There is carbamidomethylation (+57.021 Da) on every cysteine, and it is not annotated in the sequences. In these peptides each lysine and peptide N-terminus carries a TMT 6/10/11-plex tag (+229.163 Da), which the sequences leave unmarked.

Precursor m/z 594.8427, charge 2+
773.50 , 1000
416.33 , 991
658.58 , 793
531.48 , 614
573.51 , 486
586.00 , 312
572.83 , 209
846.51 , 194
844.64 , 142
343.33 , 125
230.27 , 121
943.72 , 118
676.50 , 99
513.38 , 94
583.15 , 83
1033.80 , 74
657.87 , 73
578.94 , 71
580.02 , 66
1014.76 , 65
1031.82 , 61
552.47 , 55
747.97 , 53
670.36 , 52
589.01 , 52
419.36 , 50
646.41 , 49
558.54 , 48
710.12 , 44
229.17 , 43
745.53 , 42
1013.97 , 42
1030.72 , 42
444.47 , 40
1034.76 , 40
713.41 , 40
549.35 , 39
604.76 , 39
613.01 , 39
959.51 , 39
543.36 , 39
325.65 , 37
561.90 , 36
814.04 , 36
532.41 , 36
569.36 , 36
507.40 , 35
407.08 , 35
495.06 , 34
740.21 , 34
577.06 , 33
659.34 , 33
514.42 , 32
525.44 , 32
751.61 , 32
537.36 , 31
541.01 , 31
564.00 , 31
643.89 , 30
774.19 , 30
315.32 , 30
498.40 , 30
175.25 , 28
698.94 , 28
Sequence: LTVDN[Deamidated]AVAR
Confidence in the match: 99%
Modified residues: deamidation on N5 | Intensity explained: 63% | Protein: Desmoplakin (Dsp, E9Q557) | Position in protein: 2079-2087 | Observed mass: 1187.671 Da | Residues whose order the peaks leave open: none
Ion assignments:
y1 175.25
y4 416.33
y5 531.48
y6 646.41
y7 745.53
y8 846.51
b1 343.33
b2 444.47
b4 658.58
b5 773.50
b6 844.64
b7 943.72
b8 1014.76
y5-H2O 513.38
b3-H2O 525.44
parent-H2O++ 586.00
y5 M+1 532.41

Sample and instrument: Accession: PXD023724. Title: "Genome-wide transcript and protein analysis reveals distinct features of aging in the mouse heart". This sample is of Mus musculus origin. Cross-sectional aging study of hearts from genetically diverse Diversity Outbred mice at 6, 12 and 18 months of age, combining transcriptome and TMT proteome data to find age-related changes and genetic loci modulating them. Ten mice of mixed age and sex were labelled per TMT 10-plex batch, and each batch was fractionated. Whole hearts lysed in SDS buffer, reduced/alkylated, methanol/chloroform precipitated, Lys-C/trypsin digested, TMT 10-plex labelled, basic reversed-phase fractionated into 24 fractions, LC-MS/MS on Orbitrap Fusion. Conditions of this sample: strain: Diversity Outbred; material: heart; mixed in run: 10 mice of ages 6, 12 and 18 months, both sexes. Enzymatic digestion was performed using trypsin. MS2 spectra: CID, acquired on Orbitrap Fusion. Low-resolution MS/MS; allow 0.5 m/z on fragment masses.